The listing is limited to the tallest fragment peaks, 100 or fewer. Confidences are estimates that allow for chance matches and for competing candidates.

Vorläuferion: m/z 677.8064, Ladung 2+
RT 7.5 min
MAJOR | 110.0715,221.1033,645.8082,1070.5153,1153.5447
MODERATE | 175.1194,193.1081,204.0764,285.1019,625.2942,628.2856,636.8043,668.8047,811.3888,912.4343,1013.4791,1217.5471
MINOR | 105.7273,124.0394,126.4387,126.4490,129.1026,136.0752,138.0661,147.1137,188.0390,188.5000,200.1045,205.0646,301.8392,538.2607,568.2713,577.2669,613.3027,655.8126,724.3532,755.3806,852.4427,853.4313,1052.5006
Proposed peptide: HM[Oxidation]GTTSVSYAER (confidence 99%)
Precursor error: -0.0 ppm; Cleavages seen: 9 of 11; Residues whose order the peaks leave open: Y9-E11
What each peak is: y1 175.1194; y4 538.2607; y5 625.2942; y6 724.3532; y7 811.3888; y8 912.4343; y9 1013.4791; y10 1070.5153; y11 1217.5471; b2 285.1019; y10-H2O 1052.5006; y11-CH4SO 1153.5447; b2-CH4SO 221.1033; precursor-CH4SO++ 645.8082; precursor-H2O++ 668.8047; int M[Oxidation]G 205.0646; H immonium 110.0715; Y immonium 136.0752

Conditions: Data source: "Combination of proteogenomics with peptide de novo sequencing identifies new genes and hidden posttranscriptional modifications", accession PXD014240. The analysed material came from Sordaria macrospora. Experimental condition: strain: R19027 (wild type); genotype: wild type; genome: PRJNA391581; material: mycelium; time: 7 days; medium: BMM liquid medium; method: trypsin digestion, pH 8. Cleavage enzyme: trypsin.